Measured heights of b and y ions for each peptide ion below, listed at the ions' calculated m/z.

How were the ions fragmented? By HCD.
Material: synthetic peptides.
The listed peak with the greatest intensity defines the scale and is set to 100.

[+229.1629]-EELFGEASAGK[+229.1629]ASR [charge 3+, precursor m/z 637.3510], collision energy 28
175.119 20 y1
262.151 3 y2
333.188 2 y3
359.213 14 b1
374.237 5 y5++
409.756 8 y6++
453.272 5 y7++
488.255 14 b2
488.790 100 y8++
553.312 3 y9++
581.823 10 y10++
601.339 19 b3
655.357 17 y11++
711.899 21 y12++
748.408 11 b4
776.420 16 y13++
789.432 6 b11++
818.505 2 y6
824.951 5 b12++
868.467 20 b13++
905.537 4 y7
934.472 23 b6
1005.509 4 b7

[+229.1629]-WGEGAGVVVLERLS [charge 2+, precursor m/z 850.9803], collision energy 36
219.134 7 y2
375.235 41 y3
416.250 49 b1
473.271 16 b2
504.278 10 y4
602.314 39 b3
617.362 13 y5
659.335 13 b4
716.430 10 y6
730.372 18 b5
741.917 100 b12++
787.394 38 b6
798.459 23 b13++
815.499 13 y7
886.462 61 b7
914.567 4 y8
971.588 17 y9
985.530 51 b8
1042.625 6 y10
1084.599 34 b9
1099.647 36 y11
1197.683 8 b10
1228.690 9 y12
1285.711 44 y13
1326.725 9 b11
1482.827 2 b12

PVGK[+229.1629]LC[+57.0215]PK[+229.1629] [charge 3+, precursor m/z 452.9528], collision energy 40
197.128 13 b2
237.168 5 y2++
254.150 8 b3
306.208 26 b4++
362.750 2 b5++
376.276 41 y1
473.328 100 y2
552.354 3 y5++
580.865 27 y6++
611.408 4 b4
630.399 11 y7++
633.359 15 y3
724.492 1 b5
746.443 7 y4

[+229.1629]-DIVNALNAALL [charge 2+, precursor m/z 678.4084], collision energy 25
245.186 78 y2
557.350 22 b3
671.393 33 b4
742.430 100 b5
855.514 89 b6
969.557 33 b7
1040.594 33 b8
1111.631 89 b9

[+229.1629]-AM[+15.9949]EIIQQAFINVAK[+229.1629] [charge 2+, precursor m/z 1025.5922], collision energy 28
301.207 17 b1
376.276 100 y1
447.313 77 y2
448.243 11 b2
546.381 32 y3
577.285 30 b3
660.424 82 y4
690.369 44 b4
773.508 38 y5
803.453 49 b5
920.577 37 y6
931.512 35 b6
991.614 44 y7
1059.571 27 b7
1119.672 30 y8
1130.608 24 b8
1247.731 34 y9
1277.676 13 b9
1360.815 21 y10
1390.760 15 b10
1473.899 5 y11
1504.803 4 b11
1674.909 5 b13